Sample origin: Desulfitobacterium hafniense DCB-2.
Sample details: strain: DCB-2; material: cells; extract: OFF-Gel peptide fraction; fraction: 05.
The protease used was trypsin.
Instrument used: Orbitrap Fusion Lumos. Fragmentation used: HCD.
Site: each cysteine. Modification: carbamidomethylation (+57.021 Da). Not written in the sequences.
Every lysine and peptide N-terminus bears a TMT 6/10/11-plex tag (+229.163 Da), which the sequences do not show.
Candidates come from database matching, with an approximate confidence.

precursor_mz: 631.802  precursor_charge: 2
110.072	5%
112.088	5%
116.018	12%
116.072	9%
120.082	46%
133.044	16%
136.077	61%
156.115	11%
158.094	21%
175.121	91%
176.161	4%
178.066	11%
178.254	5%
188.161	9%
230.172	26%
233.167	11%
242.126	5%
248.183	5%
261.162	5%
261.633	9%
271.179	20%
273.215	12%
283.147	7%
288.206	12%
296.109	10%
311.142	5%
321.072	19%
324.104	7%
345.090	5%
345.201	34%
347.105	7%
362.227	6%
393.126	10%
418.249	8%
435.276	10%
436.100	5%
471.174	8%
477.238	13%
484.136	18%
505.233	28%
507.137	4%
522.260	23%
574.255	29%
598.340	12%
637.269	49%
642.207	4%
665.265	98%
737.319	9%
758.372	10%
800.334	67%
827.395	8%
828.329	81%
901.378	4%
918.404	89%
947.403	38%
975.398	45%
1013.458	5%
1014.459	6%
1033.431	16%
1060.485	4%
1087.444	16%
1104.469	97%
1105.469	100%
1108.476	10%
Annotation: imm(R-NH3) 112.088 | imm(F) 120.082 | imm(C(cam)) 133.044 | imm(Y) 136.077 | y1-NH3 158.094 | y1 175.121 | tag ion 230.172 | int FL-CO 233.167 | int FL 261.162 | y2-NH3 271.179 | int YF-CO 283.147 | y2 288.206 | int CY-CO 296.109 | int YF 311.142 | int CC 321.072 | int CY 324.104 | b1 345.201 | y3-NH3 418.249 | y3 435.276 | int CYF 471.174 | a2 477.238 | int CCY 484.136 | b2 505.233 | y4 598.340 | a3 637.269 | b3 665.265 | y5 758.372 | a4 800.334 | b4 828.329 | y6-NH3 901.378 | y6 918.404 | a5 947.403 | b5 975.398
Possible identities:
1) DCCYFLR, 99%
Mods: only the fixed ones | Chemical formula: C52[13C]4H84N13[15N]O15S2 | Matched intensity: 68% | Cleavages seen: 6 of 6 | From protein: 3-chloro-4-hydroxyphenylacetate reductive dehalogenase (cprA, P81594) | Protein's organism: Desulfitobacterium hafniense